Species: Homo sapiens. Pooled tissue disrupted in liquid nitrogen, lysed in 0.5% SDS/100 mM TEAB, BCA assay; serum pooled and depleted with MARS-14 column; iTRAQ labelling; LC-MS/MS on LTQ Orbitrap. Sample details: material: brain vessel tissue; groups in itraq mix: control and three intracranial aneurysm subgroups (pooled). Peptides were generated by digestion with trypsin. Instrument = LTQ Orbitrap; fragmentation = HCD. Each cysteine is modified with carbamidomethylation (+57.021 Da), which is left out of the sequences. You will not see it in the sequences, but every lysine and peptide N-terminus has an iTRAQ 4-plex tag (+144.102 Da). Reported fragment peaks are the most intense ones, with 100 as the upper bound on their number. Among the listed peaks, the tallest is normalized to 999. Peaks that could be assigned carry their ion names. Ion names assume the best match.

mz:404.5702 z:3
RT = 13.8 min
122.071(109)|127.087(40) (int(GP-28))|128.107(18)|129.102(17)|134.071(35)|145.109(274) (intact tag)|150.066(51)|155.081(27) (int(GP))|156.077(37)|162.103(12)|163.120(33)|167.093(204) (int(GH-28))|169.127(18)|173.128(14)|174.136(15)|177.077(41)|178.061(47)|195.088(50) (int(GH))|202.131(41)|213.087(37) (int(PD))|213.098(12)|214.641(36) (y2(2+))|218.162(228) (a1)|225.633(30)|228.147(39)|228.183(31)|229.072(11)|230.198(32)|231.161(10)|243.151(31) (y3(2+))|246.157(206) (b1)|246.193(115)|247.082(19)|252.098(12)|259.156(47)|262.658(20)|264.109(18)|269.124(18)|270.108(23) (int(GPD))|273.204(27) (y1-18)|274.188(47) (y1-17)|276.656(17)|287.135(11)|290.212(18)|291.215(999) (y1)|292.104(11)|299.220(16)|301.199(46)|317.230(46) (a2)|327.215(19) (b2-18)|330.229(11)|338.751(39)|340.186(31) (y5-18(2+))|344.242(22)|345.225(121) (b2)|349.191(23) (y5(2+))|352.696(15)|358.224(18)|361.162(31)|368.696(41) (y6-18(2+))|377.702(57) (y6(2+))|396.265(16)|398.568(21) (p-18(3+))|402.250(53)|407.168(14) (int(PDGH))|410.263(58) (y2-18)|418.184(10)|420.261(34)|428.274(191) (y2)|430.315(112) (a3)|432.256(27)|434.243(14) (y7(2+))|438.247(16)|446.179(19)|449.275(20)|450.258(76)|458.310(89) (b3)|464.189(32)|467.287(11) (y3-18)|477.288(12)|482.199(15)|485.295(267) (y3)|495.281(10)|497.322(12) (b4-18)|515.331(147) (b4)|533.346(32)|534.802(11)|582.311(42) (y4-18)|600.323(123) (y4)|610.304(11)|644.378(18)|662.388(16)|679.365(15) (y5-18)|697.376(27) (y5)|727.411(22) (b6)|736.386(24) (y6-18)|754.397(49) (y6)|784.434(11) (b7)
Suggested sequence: TVIGPDGHK - confident
Formula: C48[13C]6H90N14[15N]2O15
Monoisotopic mass: 1210.6914 Da
Precursor error: -2.1 ppm
Intensity explained: 71%
Backbone bonds with an ion: 8 of 8
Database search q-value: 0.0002
Source protein: Fibrinogen alpha chain (FGA, P02671)
Protein positions: 468-476
Measured neutral mass: 1210.689 Da